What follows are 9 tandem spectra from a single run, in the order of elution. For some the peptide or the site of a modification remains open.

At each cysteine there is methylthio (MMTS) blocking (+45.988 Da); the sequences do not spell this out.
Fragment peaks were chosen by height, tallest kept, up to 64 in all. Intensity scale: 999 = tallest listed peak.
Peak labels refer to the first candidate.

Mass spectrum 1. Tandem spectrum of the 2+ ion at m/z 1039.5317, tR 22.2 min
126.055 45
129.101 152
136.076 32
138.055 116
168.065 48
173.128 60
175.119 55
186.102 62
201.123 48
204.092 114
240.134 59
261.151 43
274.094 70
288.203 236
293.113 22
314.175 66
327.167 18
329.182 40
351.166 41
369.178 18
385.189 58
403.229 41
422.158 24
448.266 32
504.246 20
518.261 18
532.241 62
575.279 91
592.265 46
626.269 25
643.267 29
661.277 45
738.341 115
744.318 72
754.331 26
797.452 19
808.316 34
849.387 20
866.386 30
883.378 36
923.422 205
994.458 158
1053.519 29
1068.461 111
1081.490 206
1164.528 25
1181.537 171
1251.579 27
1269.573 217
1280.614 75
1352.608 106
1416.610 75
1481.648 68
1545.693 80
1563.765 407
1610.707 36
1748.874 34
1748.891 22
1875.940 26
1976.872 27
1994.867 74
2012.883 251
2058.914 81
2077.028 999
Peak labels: 261.151 y3 +GGK, 626.269 y6 +DSY, 754.331 y7 +Q, 883.378 y8 +E, 1068.461 y10 +GQ, 1181.537 y11 +L, 1280.614 y12 +V, 1563.765 y15 +PSV, 1748.874 y17 +GK, 201.123 b2 +SL, 329.182 b3 +Q, 797.452 b8, 129.101 y1-H2O, 1164.528 y11-NH3, 369.178 b4-NH3, 173.128 a2, 136.076 immonium Y
Best hit: SLQGKPSVVLGQEQDSYGGK selected as M+1 [99%]
PTMs: none
Calculated monoisotopic mass: 2076.0487 Da
Order not shown by the fragments: S1-L2, G4-K5, P6-V8, G11-Q12, D15-Y17, G18-K20

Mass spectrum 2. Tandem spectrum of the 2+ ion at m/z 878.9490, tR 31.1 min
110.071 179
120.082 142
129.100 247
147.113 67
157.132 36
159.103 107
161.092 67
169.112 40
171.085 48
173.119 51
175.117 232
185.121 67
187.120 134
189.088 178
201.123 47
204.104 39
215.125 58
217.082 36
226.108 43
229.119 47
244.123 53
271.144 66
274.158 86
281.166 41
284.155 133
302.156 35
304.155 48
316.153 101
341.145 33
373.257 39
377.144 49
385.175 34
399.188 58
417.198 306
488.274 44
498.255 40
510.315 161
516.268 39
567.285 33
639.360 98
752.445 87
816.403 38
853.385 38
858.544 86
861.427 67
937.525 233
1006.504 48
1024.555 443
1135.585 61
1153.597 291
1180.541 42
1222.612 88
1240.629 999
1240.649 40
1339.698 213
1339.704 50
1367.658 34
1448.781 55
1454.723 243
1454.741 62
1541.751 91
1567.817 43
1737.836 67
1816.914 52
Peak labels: 175.117 y1 +R, 373.257 y3 +VV, 510.315 y4 +H, 639.360 y5 +E, 752.445 y6 +L, 937.525 y8 +GQ, 1024.555 y9 +S, 1153.597 y10 +E, 1240.629 y11 +S, 1339.698 y12 +V, 1454.723 y13 +D, 1567.817 y14 +L, 189.088 b2 +TS, 417.198 b4 +LD, 516.268 b5 +V, 1135.585 y10-H2O, 1222.612 y11-H2O, 399.188 b4-H2O, 498.255 b5-H2O, 161.092 a2, 488.274 a5, 201.123 internal SL, 217.082 internal SE, 229.119 internal LD, 316.153 internal SLD, 110.071 immonium H
Best hit: TSLDVSESGQLEHVVR selected as M+1 [99%]
PTMs: none
Calculated monoisotopic mass: 1754.8799 Da
Order not shown by the fragments: T1-S2, G9-Q10

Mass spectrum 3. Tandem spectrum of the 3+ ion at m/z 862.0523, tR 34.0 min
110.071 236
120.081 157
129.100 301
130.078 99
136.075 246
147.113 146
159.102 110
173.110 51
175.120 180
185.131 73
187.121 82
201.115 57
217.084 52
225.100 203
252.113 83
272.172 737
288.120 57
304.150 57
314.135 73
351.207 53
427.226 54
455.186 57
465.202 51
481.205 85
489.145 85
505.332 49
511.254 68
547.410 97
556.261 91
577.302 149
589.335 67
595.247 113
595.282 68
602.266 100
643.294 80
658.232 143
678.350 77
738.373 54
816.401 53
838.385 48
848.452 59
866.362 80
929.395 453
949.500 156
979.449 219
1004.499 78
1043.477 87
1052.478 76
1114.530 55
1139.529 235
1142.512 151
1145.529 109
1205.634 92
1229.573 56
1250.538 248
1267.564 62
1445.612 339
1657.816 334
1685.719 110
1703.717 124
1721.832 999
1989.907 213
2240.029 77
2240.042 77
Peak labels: 175.120 y1 +R, 272.172 y2 +P, 929.395 y8, 465.202 y8 2+, 1139.529 y10 +PL, 866.362 b8, 979.449 b9 +L, 1142.512 b10 +Y, 1445.612 b13 +STD, 314.135 internal TDP, 658.232 internal PN(deam)ESND, 136.075 immonium Y
Best hit: GTDSGREYLYSTDPLPN(deam)ESNDPR [50%]; GTDSGREYLYSTDPLPNESN(deam)DPR [35%]
The site of the modification is ambiguous.

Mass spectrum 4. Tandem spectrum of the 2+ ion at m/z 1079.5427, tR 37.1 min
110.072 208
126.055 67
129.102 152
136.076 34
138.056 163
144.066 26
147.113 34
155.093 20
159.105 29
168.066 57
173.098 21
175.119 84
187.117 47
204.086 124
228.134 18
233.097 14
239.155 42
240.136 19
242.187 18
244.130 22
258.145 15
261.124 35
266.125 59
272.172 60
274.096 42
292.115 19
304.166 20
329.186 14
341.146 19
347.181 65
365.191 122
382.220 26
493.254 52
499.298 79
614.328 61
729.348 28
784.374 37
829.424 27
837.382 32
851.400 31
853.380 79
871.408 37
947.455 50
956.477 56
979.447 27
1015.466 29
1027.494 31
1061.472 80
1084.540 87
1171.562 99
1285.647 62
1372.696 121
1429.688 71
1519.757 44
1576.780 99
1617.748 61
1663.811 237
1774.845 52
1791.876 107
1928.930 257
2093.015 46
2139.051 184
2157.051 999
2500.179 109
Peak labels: 175.119 y1 +R, 272.172 y2 +P, 499.298 y4 +NI, 614.328 y5 +D, 729.348 y6 +D, 956.477 y8 +QV, 1084.540 y10 +GA, 1171.562 y11 +S, 228.134 b2 +NL, 365.191 b3 +H, 493.254 b4 +Q, 784.374 b7 +SGF, 871.408 b8 +S, 347.181 b3-H2O, 240.136 internal LSG-H2O, 258.145 internal LSG, 110.072 immonium H
Best hit: NLHQSGFSLSGAQVDDNIPR selected as M+3 [85%]; NLHQSGFSLSGAQ(deam)VDDNIPR selected as M+2 [15%]
A deamidated peptide is hard to tell from a heavier isotope of the unmodified one.
PTMs: none
Calculated monoisotopic mass: 2154.0454 Da
Order not shown by the fragments: N1-L2, S5-F7, G11-A12, Q13-V14, N17-I18

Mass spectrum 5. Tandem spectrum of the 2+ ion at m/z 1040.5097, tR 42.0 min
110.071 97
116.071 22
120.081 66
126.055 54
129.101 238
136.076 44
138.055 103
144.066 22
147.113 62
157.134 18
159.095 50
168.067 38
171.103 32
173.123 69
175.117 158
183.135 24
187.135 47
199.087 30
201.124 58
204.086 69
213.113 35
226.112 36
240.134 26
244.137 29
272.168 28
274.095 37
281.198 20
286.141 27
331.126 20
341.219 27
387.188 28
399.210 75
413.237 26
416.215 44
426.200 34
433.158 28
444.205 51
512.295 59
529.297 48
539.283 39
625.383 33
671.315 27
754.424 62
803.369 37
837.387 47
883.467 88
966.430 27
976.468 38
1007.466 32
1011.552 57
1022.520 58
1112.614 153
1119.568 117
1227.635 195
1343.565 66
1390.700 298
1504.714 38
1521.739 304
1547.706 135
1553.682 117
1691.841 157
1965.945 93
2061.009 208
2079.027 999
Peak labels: 175.117 y1 +R, 399.210 y3 +SH, 512.295 y4 +L, 625.383 y5 +I, 754.424 y6 +E, 883.467 y7 +E, 1011.552 y8 +K, 1112.614 y9 +T, 1227.635 y10 +D, 1390.700 y11 +Y, 1521.739 y12 +M, 1691.841 y14 +GL, 387.188 b4, 444.205 b5 +G, 966.430 b9, 1504.714 y12-NH3, 426.200 b5-H2O, 539.283 b6-H2O, 416.215 a5, 286.141 internal DGL, 331.126 internal GTDG, 110.071 immonium H, 136.076 immonium Y
Best hit: IGTDGLMYDTKEEILSHR selected as M+2 [99%]
PTMs: none
Calculated monoisotopic mass: 2077.0150 Da
Order not shown by the fragments: I1-D4, S16-H17

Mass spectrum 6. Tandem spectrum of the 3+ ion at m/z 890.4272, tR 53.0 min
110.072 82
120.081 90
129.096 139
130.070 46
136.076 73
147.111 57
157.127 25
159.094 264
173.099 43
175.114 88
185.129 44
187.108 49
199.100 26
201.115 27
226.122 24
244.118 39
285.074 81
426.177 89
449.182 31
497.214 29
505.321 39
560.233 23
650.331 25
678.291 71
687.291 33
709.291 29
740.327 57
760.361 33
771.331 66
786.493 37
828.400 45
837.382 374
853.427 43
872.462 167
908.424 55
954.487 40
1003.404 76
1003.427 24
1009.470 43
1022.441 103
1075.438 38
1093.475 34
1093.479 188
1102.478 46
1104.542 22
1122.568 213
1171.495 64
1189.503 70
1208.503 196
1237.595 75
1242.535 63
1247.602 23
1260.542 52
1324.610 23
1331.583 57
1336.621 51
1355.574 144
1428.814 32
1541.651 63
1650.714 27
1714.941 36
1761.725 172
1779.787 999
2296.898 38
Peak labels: 853.427 y8, 954.487 y9 +T, 1122.568 y11 +PA, 1237.595 y12 +D, 1003.404 b8, 1102.478 b9 +V, 1189.503 b10 +S, 1260.542 b11 +A, 1331.583 b12 +A, 678.291 b6-CH4SO, 1171.495 b10-H2O, 1242.535 b11-H2O, 110.072 immonium H, 120.081 immonium F
Best hit: HM(ox)RDEGFNVSAAVDPATGFVFGGNR selected as M+2 [85%]
PTMs: oxidation on M2
Calculated monoisotopic mass: 2666.2296 Da
Order not shown by the fragments: H1-N8, P15-A16, G18-R25

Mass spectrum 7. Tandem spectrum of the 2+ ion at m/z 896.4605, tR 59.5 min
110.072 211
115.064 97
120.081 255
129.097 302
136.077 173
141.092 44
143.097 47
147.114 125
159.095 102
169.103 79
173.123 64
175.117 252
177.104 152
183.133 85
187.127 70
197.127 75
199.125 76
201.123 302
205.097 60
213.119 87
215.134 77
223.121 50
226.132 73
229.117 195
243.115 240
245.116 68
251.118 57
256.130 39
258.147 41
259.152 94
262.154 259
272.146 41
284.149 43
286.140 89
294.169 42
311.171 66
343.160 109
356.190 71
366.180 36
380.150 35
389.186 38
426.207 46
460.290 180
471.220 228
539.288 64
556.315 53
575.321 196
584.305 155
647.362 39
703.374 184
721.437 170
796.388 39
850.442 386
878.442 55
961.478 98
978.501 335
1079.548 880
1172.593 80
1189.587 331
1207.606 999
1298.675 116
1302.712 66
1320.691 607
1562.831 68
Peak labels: 175.117 y1 +R, 262.154 y2 +S, 460.290 y4 +VV, 575.321 y5 +D, 703.374 y6 +Q, 850.442 y7 +F, 978.501 y8 +Q, 1079.548 y9 +T, 1207.606 y10 +Q, 1320.691 y11 +I, 229.117 b2 +DL, 286.140 b3 +G, 343.160 b4 +G, 471.220 b5 +Q, 584.305 b6 +I, 961.478 y8-NH3, 1189.587 y10-H2O, 796.388 b8-NH3, 201.123 a2, 258.147 a3, 356.190 internal LGGQ, 120.081 immonium F
Best hit: DLGGQIQTQFQDVVSR selected as M+1 [99%]
PTMs: none
Calculated monoisotopic mass: 1789.8959 Da
Order not shown by the fragments: D1-L2

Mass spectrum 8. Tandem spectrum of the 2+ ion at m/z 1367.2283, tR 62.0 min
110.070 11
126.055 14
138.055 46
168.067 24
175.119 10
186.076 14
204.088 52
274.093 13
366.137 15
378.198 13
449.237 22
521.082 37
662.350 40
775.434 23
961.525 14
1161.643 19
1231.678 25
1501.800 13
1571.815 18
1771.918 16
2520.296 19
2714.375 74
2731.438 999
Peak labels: 378.198 y4, 449.237 y5 +A, 662.350 y8 +GGV, 775.434 y9 +I, 961.525 y11 +SV, 1161.643 y13 +TV, 1501.800 y16 +PQD, 2520.296 y25, 1231.678 b11, 1571.815 b14 +PQD, 1771.918 b16 +TV
Best hit: VLSFALSEEVRPQDTVSVIGGVAGSSK selected as M+1 [90%]
PTMs: none
Calculated monoisotopic mass: 2731.4392 Da
Order not shown by the fragments: V1-L2, S3-R11, P12-D14, T15-V16, S17-V18, G20-V22, G24-K27

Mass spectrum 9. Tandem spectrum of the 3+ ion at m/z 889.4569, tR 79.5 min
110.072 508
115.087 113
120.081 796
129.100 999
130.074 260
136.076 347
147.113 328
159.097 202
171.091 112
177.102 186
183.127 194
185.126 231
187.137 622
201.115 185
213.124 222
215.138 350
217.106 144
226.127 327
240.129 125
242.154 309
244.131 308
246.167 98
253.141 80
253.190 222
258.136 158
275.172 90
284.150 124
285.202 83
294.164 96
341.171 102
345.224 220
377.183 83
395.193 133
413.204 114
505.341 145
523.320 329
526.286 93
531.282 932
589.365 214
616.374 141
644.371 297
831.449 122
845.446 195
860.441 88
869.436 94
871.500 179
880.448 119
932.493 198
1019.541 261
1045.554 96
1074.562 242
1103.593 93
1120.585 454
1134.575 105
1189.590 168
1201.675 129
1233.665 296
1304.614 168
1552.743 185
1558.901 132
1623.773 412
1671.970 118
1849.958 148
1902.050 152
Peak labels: 845.446 y7, 1074.562 y10 +GAT, 1189.590 y11 +D, 1304.614 y12 +D, 1552.743 y14 +TF, 1623.773 y15 +A, 1849.958 y17 +LI, 1103.593 y21 2+, 215.138 b2 +TI, 120.081 immonium F
Best hit: TIQDGTVVLIATFDDGATKLNDEAR selected as M+3 [85%]
PTMs: none
Calculated monoisotopic mass: 2662.3450 Da
Order not shown by the fragments: T1-I2, Q3-D4, G5-V8, T12-F13, G16-T18, K19-R25

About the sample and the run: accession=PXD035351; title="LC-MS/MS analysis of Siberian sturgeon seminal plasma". The sample is from Acipenser baerii. Conditions of this sample: material: seminal plasma; treatment: LH-RH injection. Protease for the digest: trypsin. The mass spectrometer used for acquisition was Orbitrap Exploris 480.